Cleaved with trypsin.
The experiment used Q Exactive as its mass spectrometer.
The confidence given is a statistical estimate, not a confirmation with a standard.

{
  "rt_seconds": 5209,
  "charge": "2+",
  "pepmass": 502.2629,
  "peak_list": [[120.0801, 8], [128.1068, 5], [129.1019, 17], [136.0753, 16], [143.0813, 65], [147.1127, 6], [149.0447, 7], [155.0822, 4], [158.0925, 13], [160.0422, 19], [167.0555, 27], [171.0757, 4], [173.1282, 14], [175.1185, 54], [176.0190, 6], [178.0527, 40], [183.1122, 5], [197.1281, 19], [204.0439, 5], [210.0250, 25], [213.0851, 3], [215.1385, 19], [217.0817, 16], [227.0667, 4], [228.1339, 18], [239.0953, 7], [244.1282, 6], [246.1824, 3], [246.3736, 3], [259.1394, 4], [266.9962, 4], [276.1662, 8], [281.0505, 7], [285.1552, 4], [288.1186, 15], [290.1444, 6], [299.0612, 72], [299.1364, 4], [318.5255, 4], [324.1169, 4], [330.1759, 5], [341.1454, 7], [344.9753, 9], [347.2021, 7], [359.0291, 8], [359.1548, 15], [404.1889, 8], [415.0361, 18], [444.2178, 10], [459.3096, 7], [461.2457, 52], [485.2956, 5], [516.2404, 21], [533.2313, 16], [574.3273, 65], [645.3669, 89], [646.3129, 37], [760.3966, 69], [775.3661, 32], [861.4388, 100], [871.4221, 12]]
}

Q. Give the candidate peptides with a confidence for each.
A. DKDALWQK
Reliability: confident, 98%

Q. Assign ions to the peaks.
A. 129.1019 y1-H2O+; 147.1127 y1+; 244.1282 b2+; 341.1454 b3-H2O+; 359.1548 b3+; 444.2178 y3-NH3+; 461.2457 y3+; 574.3273 y4+; 645.3669 y5+; 760.3966 y6+

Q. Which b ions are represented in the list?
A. b2 and b3.